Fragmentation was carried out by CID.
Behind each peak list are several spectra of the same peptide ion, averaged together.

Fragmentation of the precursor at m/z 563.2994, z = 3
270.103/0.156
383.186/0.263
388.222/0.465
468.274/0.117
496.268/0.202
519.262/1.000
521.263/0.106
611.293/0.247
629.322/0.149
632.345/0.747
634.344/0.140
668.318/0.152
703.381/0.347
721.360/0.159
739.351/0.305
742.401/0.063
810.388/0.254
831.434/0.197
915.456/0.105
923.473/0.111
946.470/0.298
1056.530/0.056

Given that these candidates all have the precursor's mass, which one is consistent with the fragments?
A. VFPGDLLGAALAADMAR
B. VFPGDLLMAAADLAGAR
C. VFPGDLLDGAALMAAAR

C
b and y ions that find a matching peak: 4 for A, 4 for B and 10 for C.

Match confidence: 99%
Ion assignments: 388.222 -> y(4); 519.262 -> y(5); 632.345 -> y(6); 703.381 -> y(7); 831.434 -> y(9); 946.470 -> y(10); 721.360 -> y(15) 2+; 629.322 -> b(6); 742.401 -> b(7); 1056.530 -> b(11); 521.263 -> y(11)-H2O 2+; 270.103 -> int. PGD; 383.186 -> int. PGDL; 496.268 -> int. PGDLL; 611.293 -> int. PGDLLD